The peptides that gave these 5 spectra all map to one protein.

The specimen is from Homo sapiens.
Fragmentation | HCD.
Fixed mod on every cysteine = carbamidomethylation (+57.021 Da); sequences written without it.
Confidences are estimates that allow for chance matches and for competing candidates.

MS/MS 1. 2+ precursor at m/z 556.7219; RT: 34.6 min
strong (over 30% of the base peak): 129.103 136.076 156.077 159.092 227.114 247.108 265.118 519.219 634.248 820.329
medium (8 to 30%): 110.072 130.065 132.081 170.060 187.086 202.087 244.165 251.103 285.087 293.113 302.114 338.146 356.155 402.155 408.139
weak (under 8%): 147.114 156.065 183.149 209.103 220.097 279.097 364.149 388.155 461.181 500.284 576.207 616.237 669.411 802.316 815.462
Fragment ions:
156.077 y1
227.114 y2
356.155 y3
519.219 y4
634.248 y5
820.329 y6
293.113 b2
209.103 y2-H2O
338.146 y3-H2O
616.237 y5-H2O
802.316 y6-H2O
461.181 b3-H2O
576.207 b4-H2O
265.118 a2
251.103 DY-CO internal
279.097 DY internal
302.114 WD internal
364.149 YEA internal
408.139 DYE internal
110.072 imm(H)
136.076 imm(Y)
159.092 imm(W)
Suggested sequence: EYWDYEAH (confidence 0.99)

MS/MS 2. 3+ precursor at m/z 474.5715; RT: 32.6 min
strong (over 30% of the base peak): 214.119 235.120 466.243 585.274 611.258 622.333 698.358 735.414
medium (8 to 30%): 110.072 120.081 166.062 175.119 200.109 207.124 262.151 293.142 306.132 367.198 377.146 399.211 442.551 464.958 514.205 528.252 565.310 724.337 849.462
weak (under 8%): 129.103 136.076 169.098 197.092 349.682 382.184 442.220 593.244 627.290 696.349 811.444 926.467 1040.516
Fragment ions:
175.119 y1
262.151 y2
399.211 y3
200.109 y3++
528.252 y4
585.274 y5
293.142 y5++
698.358 y6
349.682 y6++
811.444 y7
926.467 y8
1040.516 y9
442.220 y11+++
235.120 b2
382.184 b3
611.258 b5
306.132 b5++
724.337 b6
593.244 b5-H2O
207.124 a2
696.349 a6
377.146 FND internal
514.205 HFND internal
110.072 imm(H)
120.081 imm(F)
Suggested sequence: PHFNDILGQ[+0.9840]HSR (confidence 0.99)

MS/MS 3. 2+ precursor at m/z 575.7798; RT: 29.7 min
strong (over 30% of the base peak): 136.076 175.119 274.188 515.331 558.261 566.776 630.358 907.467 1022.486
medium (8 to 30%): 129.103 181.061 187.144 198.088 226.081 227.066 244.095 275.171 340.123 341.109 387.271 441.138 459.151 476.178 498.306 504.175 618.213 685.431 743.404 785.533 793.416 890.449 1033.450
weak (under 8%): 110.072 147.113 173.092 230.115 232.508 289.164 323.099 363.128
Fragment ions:
175.119 y1
274.188 y2
387.271 y3
515.331 y4
630.358 y5
793.416 y6
907.467 y7
1022.486 y8
244.095 b2
498.306 y4-NH3
226.081 b2-H2O
227.066 b2-NH3
340.123 b3-H2O
341.109 b3-NH3
504.175 b4-NH3
618.213 b5-H2O
566.776 prec-H2O++
136.076 imm(Y)
Suggested sequence: QDNYDQLVR (confidence 0.99)

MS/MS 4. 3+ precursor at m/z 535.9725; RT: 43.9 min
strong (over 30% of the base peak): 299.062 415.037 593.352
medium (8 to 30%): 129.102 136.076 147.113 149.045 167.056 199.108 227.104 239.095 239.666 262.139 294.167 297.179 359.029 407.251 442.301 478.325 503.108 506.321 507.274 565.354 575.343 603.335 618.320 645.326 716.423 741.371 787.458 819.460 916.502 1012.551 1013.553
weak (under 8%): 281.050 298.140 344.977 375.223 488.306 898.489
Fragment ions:
147.113 y1
262.139 y2
375.223 y3
488.306 y4
603.335 y5
716.423 y6
787.458 y7
916.502 y8
1013.553 y9
507.274 y9++
294.167 b2
407.251 b3
506.321 b4
593.352 b5
297.179 b5++
129.102 y1-H2O
898.489 y8-H2O
575.343 b5-H2O
478.325 a4
565.354 a5
199.108 PE-CO internal
227.104 PE internal
298.140 PEA internal
Suggested sequence: RHLVSPEALDLLDK (confidence 0.99)

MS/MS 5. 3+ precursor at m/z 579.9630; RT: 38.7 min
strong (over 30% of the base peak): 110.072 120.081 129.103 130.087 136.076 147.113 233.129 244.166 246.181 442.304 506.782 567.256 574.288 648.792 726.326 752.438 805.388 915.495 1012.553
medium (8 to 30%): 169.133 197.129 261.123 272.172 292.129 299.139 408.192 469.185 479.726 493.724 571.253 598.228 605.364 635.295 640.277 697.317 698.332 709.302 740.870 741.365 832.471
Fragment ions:
147.113 y1
246.181 y2
442.304 y4
605.364 y5
752.438 y6
915.495 y7
1012.553 y8
506.782 y8++
740.870 y12++
805.388 y13++
726.326 b6
493.724 b8++
567.256 b9++
648.792 b10++
697.317 b11++
129.103 y1-H2O
130.087 y1-NH3
571.253 b5-H2O
709.302 b6-NH3
640.277 b10-NH3++
698.332 a6
574.288 prec-NH3+++
169.133 PV-CO internal
197.129 PV internal
233.129 PY-CO internal
261.123 PY internal
408.192 PYF internal
469.185 AMEH internal
110.072 imm(H)
120.081 imm(F)
136.076 imm(Y)
741.365 y12++ M+1
Suggested sequence: KEAMEHPYFYPVVK (confidence 0.99)

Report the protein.
Casein kinase II subunit alpha' (CSNK2A2, P19784).

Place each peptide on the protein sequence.
EYWDYEAH (23-30), QDNYDQLVR (237-245), PHFNDILGQHSR (268-279), RHLVSPEALDLLDK (291-304), KEAMEHPYFYPVVK (317-330).

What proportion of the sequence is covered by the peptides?
They cover 57 of 350 residues (16%).